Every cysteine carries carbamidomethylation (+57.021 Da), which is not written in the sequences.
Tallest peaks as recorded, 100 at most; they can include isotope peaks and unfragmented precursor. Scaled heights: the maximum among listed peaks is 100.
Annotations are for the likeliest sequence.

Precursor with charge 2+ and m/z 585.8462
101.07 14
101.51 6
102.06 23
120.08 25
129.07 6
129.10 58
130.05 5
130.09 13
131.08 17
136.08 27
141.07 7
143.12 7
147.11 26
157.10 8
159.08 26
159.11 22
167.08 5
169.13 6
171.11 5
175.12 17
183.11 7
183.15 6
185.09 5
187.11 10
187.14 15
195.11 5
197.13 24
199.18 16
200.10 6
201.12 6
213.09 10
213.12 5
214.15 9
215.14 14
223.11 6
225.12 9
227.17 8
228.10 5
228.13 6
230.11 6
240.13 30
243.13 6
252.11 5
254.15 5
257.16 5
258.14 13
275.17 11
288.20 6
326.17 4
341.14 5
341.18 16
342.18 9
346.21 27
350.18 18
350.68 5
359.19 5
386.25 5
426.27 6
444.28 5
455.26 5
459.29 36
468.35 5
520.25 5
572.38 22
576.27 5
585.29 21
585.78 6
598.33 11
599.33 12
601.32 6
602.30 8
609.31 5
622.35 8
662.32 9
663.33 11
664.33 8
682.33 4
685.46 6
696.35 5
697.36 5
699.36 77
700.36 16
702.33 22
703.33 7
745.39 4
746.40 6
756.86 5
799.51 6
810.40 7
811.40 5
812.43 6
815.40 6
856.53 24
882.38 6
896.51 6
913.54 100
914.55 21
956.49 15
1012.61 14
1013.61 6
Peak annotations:
mz,ion
147.11,y1
275.17,y2
346.21,y3
459.29,y4
572.38,y5
685.46,y6
799.51,y7
856.53,y8
913.54,y9
1012.61,y10
159.08,b2
258.14,b3
129.10,y1-18
130.09,y1-17
257.16,y2-18
141.07,b2-18
240.13,b3-18
131.08,a2
342.18,internal-GGNL
426.27,internal-ILAQ
101.07,imm Q
914.55,y9 iso1
1013.61,y10 iso1
What it could be:
1. ASVGGNLILAQK - very high, 99%
Mods: none; Molecular formula: C51H91N15O16; Monoisotopic mass: 1169.6768 Da; Precursor error: +0.9 ppm; Explained intensity: 40%; Bonds covered: 10 of 11; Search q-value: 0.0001; Protein match: FAD-binding PCMH-type domain-containing protein (MARPO_0013s0153, A0A2R6XIP6); Species: Marchantia polymorpha; Order not shown by the fragments: A1-S2

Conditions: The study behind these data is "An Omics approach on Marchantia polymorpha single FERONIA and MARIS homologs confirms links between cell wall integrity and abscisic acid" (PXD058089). The biological material was derived from Marchantia polymorpha. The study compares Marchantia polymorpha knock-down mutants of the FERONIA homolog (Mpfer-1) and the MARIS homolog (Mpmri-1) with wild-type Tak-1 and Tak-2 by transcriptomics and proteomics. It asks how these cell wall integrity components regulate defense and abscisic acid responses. Sample details: run type: fraction series; material: thallus with rhizoids; pooled conditions: Tak-1, Tak-2, Mpfer-1, Mpmri-1; extract: strong cation exchange fractionation; fraction: SCX fraction 7. Digestion protease: trypsin. Tandem mass spectra were obtained on Q Exactive Plus by means of HCD fragmentation.